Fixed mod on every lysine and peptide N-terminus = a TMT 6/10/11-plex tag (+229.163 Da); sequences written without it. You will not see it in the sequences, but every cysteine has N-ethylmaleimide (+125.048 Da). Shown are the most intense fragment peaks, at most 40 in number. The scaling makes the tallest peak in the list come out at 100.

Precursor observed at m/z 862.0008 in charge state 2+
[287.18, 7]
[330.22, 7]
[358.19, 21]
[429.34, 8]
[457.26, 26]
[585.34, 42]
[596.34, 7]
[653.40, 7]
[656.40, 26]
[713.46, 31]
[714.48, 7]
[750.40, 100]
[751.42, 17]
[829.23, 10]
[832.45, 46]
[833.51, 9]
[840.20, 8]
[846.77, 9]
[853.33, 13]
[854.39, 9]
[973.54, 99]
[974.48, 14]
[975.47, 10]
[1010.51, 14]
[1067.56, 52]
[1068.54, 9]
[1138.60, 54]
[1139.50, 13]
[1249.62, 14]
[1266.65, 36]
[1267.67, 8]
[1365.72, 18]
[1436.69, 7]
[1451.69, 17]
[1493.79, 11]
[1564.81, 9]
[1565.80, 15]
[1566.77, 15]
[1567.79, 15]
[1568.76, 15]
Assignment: GAVQAGFLPGPAGVPR 99%
Modified residues: only the fixed ones
Monoisotopic mass: 1721.9780 Da
Mass error: +5.3 ppm
Bond coverage: 10 of 15
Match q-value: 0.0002
Protein: Exocyst complex component 8 (Exoc8, Q6PGF7)
Location: 124-139
Protein's organism: Mus musculus
Order not fixed by the main ion series: F7-L8, P11-V14, P15-R16
Marked peaks: 287.18 b1, 330.22 a2, 358.19 b2, 429.34 a3, 457.26 b3, 585.34 b4, 596.34 y6, 653.40 y7, 656.40 b5, 713.46 b6, 714.48 b6 isotope, 750.40 y8, 751.42 y8 isotope, 832.45 a7, 973.54 b8, 974.48 b8 isotope, 1010.51 y10, 1067.56 y11, 1068.54 y11 isotope, 1138.60 y12, 1139.50 y12 isotope, 1249.62 y13-NH3, 1266.65 y13, 1267.67 y13 isotope, 1365.72 y14, 1436.69 y15, 1451.69 b14

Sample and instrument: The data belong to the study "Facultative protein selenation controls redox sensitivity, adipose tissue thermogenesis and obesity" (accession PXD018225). In terms of species, the sample is from Mus musculus. enzyme=trypsin. Peptides were fragmented with CID and the spectra were recorded on LTQ Orbitrap Velos. Fragment masses are of low resolution, good to about 0.5 m/z.